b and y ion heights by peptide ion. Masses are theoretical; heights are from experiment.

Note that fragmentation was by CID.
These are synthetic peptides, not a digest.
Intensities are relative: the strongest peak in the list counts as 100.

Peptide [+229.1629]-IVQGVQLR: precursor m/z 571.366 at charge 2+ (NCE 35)
799.478=100 = y7
343.254=50 = b1
854.530=50 = b6
726.471=45 = b5
442.323=38 = b2
700.410=36 = y6
627.403=35 = b4
967.614=25 = b7
175.119=12 = y1
288.203=4 = y2
416.262=4 = y3
515.330=4 = y4

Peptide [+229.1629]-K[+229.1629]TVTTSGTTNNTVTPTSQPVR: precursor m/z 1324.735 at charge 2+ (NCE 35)
784.431=100 = y7
587.428=98 = b1
1572.798=82 = y15
885.479=80 = y8
787.544=78 = b3
1865.038=78 = b14
1763.990=75 = b13
1861.925=71 = y18
1563.874=63 = b11
1449.831=61 = b10
1659.830=59 = y16
888.592=53 = b4
1133.693=53 = b7
1760.877=53 = y17
688.476=51 = b2
1234.741=51 = b8
1664.922=47 = b12
1199.638=45 = y11
1085.595=43 = y10
1076.672=35 = b6
1237.679=35 = b20^2
1414.729=29 = y13
984.547=27 = y9
1960.993=25 = y19
1962.091=24 = b15
989.640=22 = b5
1139.618=20 = b18^2
933.023=16 = b14^2
1515.776=16 = y14
687.378=14 = y6
1032.073=12 = b16^2
1335.788=12 = b9
499.299=10 = y4
586.331=10 = y5
600.323=10 = y11^2
786.902=10 = y15^2
1075.589=10 = b17^2
725.419=8 = b10^2
1188.145=6 = b19^2
1313.681=6 = y12
371.240=4 = y3
782.441=4 = b11^2
931.466=4 = y18^2
981.000=4 = y19^2
1031.524=4 = y20^2
707.868=2 = y13^2
830.418=2 = y16^2
832.965=2 = b12^2

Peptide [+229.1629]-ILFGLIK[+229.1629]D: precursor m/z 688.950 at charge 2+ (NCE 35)
622.431=100 = b7^2
1034.645=93 = y7
921.561=79 = y6
774.492=69 = y5
456.338=53 = b2
343.254=49 = b1
603.407=41 = b3
773.512=41 = b5
491.303=33 = y2
604.387=30 = y3
886.596=30 = b6
660.428=26 = b4
717.471=14 = y4

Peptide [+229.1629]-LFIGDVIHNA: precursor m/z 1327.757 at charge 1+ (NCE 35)
987.608=100 = b7
775.455=95 = b5
874.524=71 = b6
1124.667=52 = b8
1238.709=51 = b9
985.510=12 = y9
603.407=10 = b3
490.323=8 = b2
660.428=5 = b4
725.358=4 = y7
838.442=4 = y8
553.309=1 = y5

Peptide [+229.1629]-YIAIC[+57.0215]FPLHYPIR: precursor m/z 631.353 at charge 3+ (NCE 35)
895.515=100 = y7
548.319=71 = y4
685.378=68 = y5
690.439=56 = b4
448.261=55 = y7^2
672.870=54 = b9^2
850.469=53 = b5
577.355=52 = b3
343.193=43 = y5^2
754.402=40 = b10^2
859.471=40 = b12^2
997.538=39 = b6
385.256=30 = y3
521.795=29 = y8^2
798.462=24 = y6
506.318=18 = b2
658.353=17 = y10^2
601.811=15 = y9^2
1042.583=14 = y8
1207.675=10 = b8
750.413=9 = y12^2
393.234=8 = b1
399.735=4 = y6^2
1202.614=4 = y9
802.928=3 = b11^2
274.663=2 = y4^2
288.203=2 = y2

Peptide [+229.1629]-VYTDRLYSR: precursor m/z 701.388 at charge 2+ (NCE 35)
708.377=100 = b4
694.399=82 = y5
614.332=62 = b8^2
538.298=46 = y4
1227.657=21 = b8
329.239=18 = b1
492.302=10 = b2
1073.537=9 = y8
570.816=8 = b7^2
593.350=7 = b3
432.742=6 = b5^2
864.478=5 = b5
1140.625=5 = b7
425.214=4 = y3
537.272=3 = y8^2
977.562=3 = b6
347.703=2 = y5^2
489.285=2 = b6^2
809.426=2 = y6
910.474=2 = y7
262.151=1 = y2

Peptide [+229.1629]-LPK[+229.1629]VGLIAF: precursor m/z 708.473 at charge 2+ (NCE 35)
625.934=100 = b8^2
590.415=86 = b7^2
533.873=75 = b6^2
1073.692=53 = y8
343.254=24 = b1
520.313=19 = y5
477.331=15 = b5^2
448.820=9 = b4^2
537.350=3 = y8^2
1066.739=3 = b6
797.565=2 = b3
896.633=2 = b4
953.655=1 = b5
976.639=1 = y7
1179.823=1 = b7

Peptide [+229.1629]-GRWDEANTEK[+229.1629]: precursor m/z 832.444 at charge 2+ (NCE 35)
744.399=100 = b4
920.489=74 = y6
791.446=33 = y5
1288.612=24 = b9
376.276=23 = y1
873.442=13 = b5
1221.595=11 = y8
443.293=9 = b2
606.366=9 = y3
644.810=8 = b9^2
720.409=8 = y4
1035.516=7 = y7
505.318=5 = y2
629.372=4 = b3
1058.522=4 = b7
580.288=3 = b8^2
689.352=3 = y9^2
944.479=3 = b6
1159.569=3 = b8